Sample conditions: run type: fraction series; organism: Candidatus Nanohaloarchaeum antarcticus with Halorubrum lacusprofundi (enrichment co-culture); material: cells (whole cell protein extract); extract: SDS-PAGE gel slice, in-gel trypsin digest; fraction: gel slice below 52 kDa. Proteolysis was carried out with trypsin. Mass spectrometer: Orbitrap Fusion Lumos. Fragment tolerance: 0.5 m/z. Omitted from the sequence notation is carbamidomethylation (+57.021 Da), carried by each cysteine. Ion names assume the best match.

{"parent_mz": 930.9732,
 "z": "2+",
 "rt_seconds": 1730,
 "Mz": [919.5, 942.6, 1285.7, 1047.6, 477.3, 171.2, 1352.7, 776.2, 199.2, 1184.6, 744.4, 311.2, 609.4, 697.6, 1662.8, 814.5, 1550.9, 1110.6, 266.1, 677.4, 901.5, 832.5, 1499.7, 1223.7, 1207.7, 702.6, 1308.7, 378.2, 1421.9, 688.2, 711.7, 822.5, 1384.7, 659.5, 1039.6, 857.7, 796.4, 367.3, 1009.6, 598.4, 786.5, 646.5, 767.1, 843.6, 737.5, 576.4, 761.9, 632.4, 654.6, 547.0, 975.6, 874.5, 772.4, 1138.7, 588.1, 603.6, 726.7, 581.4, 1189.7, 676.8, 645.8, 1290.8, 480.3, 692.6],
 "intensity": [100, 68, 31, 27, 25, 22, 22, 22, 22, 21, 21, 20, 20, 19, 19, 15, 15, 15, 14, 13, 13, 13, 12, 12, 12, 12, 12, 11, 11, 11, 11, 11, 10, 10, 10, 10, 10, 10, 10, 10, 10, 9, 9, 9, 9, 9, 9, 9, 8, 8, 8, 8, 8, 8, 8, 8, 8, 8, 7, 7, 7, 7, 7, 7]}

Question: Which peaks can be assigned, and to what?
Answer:
  311.2 y(2)
  822.5 y(7)
  919.5 y(8)
  1047.6 y(9)
  1184.6 y(10)
  1285.7 y(11)
  1384.7 y(12)
  1499.7 y(13)
  1662.8 y(14)
  199.2 b(2)
  477.3 b(4)
  576.4 b(5)
  677.4 b(6)
  814.5 b(7)
  942.6 b(8)
  1039.6 b(9)
  1207.7 b(11)
  1308.7 b(12)
  1421.9 b(13)
  711.7 b(13)^2+
  1550.9 b(14)
  776.2 b(14)^2+
  857.7 b(15)^2+
  901.5 y(8)-H2O
  659.5 b(6)-H2O
  796.4 b(7)-H2O
  1189.7 b(11)-H2O
  1290.8 b(12)-H2O
  171.2 a(2)
  786.5 a(7)

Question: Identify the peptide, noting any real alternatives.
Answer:
- VVYDVTHKPPATIEYE (99%)

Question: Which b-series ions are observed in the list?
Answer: b2, b4, b5, b6, b7, b8, b9, b11, b12, b13, b14 and b15.

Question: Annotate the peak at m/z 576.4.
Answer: The peak at m/z 576.4 is assigned to b(5), which represents the first 5 residues (VVYDV), charge 1+.

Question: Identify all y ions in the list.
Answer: y2, y7, y8, y9, y10, y11, y12, y13 and y14.

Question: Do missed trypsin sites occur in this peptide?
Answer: None present.